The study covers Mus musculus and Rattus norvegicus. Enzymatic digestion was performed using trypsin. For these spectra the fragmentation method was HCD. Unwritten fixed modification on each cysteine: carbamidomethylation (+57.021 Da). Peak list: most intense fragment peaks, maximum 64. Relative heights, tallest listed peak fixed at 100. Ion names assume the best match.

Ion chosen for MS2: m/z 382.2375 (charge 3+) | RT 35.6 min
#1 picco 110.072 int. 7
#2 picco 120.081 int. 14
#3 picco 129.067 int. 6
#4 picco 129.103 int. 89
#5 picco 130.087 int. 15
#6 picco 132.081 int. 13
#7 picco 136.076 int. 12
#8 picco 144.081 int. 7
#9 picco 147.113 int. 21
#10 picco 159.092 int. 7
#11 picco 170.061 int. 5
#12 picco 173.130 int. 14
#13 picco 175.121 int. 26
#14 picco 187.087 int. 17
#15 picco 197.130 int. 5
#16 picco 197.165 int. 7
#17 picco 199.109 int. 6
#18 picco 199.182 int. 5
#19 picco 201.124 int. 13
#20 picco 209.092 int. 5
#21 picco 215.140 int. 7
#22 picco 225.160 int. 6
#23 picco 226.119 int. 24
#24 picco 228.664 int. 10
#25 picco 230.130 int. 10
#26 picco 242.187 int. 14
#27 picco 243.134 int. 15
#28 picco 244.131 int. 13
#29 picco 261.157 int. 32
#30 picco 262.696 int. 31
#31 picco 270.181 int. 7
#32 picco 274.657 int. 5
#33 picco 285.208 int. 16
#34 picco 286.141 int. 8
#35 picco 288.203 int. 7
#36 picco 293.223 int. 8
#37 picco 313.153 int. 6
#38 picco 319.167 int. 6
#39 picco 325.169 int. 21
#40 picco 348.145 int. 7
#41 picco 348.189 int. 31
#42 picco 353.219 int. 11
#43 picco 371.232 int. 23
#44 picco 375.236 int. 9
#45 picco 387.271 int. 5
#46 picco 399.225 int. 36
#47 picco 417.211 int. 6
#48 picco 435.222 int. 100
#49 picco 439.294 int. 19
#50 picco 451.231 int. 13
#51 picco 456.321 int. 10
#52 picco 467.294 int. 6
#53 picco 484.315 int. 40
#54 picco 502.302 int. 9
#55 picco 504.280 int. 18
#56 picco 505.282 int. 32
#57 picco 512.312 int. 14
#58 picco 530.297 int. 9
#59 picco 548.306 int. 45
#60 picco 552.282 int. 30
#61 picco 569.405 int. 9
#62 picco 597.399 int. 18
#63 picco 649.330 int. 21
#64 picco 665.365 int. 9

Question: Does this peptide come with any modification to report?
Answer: No modification to report.

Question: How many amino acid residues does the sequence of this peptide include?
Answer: The peptide is 10 residues long.

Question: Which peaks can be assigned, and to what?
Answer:
y(1) +K	147.113
y(2) +N	261.157
y(3) +S	348.189
y(4) +S	435.222
y(5) +L	548.306
y(5)++	274.657
b(2) +LK	242.187
b(3) +E	371.232
b(4) +L	484.315
b(5) +I	597.399
y(1)-H2O	129.103
y(1)-NH3	130.087
y(2)-NH3	244.131
y(4)-H2O	417.211
y(5)-H2O	530.297
b(2)-NH3	225.160
b(3)-H2O	353.219
a(4)	456.321
a(5)	569.405

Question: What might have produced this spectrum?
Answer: LKELILSSNK
Probability: 0.99
Alternatives: none in contention

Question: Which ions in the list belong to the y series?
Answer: y1, y2, y3, y4 and y5.

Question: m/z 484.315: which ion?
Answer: m/z 484.315 is labelled b(4), which refers to the first 4 residues (LKEL), charge 1+.